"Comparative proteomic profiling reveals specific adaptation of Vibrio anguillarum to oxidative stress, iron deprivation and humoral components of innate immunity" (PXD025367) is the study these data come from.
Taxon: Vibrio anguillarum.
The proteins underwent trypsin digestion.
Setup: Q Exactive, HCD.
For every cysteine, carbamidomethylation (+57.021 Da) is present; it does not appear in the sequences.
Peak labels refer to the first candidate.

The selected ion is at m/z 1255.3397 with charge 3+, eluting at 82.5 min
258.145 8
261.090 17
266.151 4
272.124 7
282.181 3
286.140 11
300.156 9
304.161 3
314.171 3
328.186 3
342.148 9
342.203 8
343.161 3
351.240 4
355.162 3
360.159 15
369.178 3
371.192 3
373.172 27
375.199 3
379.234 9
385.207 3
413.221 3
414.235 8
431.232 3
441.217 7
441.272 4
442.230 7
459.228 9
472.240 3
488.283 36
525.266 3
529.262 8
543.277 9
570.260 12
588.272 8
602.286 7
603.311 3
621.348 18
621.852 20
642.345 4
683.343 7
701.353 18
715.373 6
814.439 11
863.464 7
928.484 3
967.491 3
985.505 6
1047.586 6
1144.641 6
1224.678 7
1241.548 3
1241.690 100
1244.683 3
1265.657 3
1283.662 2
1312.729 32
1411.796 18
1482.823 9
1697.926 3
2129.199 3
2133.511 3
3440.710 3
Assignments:
y11 1241.690
y4 488.283
y12 1312.729
int(TGVD) 373.172
y11++ iso1 621.852
y11++ 621.348
y13 1411.796
b6 701.353
b2 261.090
b3 360.159
b5-H2O 570.260
int(EGV) 286.140
b7 814.439
int(PPAL) 379.234
y14 1482.823
int(LEG) 300.156
b3-H2O 342.148
b4 459.228
int(GVT) 258.145
b5 588.272
int(VEL) 342.203
int(GVD) 272.124
b6-H2O 683.343
b4-H2O 441.217
y7 863.464
y10 1144.641
b9 985.505
y9 1047.586
int(VVEL) 441.272
int(APP) 266.151
y5 603.311
b8 928.484
int(VDVA) 385.207
int(PAL) 282.181
a4 431.232
b12-H2O 1265.657
y2 304.161
int(GVDV) 371.192
int(VVE) 328.186
int(AEL) 314.171
y3 375.199
b9-H2O 967.491
b12 1283.662
Sequence: EMVVELLNGLNAELEGVTGVDVAVAPPALFIDLAER
Assignment confidence: 0.99
Modified residues: none
Intensity explained: 84%
Cleavages seen: 20 of 35
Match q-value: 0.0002
From protein: Triosephosphate isomerase (tpiA, A0ABD4QYZ7)
Measured neutral mass: 3762.997 Da
Order taken from the database: E1-M2, L10-A12, E13-V22, A28-L29, F30-I31, E35-R36